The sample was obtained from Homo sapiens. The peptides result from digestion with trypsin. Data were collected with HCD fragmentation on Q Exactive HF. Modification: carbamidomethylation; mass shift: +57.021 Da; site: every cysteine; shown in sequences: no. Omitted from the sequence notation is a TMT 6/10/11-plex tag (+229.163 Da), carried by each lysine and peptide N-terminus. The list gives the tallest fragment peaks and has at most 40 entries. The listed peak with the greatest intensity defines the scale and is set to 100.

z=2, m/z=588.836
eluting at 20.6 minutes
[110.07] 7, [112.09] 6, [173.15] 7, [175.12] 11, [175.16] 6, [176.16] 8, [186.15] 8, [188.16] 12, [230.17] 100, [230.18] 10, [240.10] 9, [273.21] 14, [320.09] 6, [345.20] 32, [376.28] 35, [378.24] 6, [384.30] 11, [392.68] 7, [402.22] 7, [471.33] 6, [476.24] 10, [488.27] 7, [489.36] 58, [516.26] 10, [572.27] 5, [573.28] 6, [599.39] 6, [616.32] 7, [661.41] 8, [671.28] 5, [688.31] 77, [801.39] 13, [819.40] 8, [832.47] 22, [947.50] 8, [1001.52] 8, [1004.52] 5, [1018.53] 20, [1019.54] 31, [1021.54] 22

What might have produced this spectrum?
DGNGDLK
Certainty: 99%

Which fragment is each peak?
[(230.17, "intact tag"), (688.31, "b5"), (489.36, "y2"), (376.28, "y1"), (345.20, "b1"), (832.47, "y6"), (801.39, "b6"), (516.26, "b3"), (661.41, "y4"), (488.27, "a3"), (402.22, "b2"), (573.28, "b4"), (671.28, "b5-17")]

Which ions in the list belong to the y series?
y1, y2, y4 and y6.